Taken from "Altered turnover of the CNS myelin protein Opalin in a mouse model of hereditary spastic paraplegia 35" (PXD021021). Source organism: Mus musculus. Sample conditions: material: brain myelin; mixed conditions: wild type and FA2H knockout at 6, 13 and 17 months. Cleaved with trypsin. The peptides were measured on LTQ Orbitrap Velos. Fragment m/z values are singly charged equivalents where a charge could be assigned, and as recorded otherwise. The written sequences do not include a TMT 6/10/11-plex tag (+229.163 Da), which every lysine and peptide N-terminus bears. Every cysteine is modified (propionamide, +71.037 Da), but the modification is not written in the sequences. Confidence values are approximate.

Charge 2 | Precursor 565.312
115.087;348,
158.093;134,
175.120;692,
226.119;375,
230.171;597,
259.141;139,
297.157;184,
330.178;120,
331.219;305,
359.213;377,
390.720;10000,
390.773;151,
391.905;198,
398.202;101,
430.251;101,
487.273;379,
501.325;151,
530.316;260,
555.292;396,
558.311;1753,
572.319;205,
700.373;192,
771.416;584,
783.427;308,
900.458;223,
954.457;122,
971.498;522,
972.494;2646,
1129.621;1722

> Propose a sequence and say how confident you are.
Q[Deamidated]AGAPQATR, 99%

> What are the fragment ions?
y1-17 at 158.093 | y1 at 175.120 | internal GAP at 226.119 | whole tag at 230.171 | y2-17 at 259.141 | internal APQ at 297.157 | y3-17 at 330.178 | a1 at 331.219 | b1 at 359.213 | internal PQAT at 398.202 | b2 at 430.251 | b3 at 487.273 | a4 at 530.316 | y5-17 at 555.292 | b4 at 558.311 | y5 at 572.319 | y7 at 700.373 | y8 at 771.416 | b6 at 783.427 | precursor at 1129.621

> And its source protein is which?
Synapsin-1 (Syn1, O88935), residues 557 to 565.

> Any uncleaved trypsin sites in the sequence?
Zero missed sites.

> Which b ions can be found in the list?
b1, b2, b3, b4 and b6.

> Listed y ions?
y1, y5, y7 and y8.